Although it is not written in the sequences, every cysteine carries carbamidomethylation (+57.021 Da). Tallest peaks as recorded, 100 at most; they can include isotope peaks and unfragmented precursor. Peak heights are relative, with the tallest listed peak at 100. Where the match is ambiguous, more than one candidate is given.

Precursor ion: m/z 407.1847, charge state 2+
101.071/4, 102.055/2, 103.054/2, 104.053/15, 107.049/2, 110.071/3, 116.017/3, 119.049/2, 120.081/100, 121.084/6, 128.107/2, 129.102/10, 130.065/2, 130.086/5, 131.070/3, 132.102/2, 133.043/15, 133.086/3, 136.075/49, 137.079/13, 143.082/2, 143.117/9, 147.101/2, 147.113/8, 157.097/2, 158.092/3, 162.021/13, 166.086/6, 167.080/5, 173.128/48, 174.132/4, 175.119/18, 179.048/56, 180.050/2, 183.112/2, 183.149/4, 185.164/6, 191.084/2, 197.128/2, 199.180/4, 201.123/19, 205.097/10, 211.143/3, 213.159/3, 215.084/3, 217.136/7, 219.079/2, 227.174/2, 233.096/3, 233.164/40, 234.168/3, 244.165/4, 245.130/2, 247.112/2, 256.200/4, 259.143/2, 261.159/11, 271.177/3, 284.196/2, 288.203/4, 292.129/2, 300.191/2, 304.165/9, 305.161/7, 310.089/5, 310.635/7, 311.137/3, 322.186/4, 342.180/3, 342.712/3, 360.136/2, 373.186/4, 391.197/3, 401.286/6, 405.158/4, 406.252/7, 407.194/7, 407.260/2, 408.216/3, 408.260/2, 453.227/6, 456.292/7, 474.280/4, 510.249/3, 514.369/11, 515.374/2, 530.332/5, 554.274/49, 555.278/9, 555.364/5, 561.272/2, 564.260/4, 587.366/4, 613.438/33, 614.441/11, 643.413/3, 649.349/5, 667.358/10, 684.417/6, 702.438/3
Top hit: unidentified

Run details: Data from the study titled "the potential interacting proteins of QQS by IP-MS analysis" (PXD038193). This sample is of Arabidopsis thaliana origin. Recorded for this sample: material: anthers; time: flower stage 12-15; genotype: QQS overexpression (35S:QQS-GFP); extract: anti-GFP immunoprecipitation. Digested with trypsin. Instrument used: LTQ. Fragmentation used: HCD.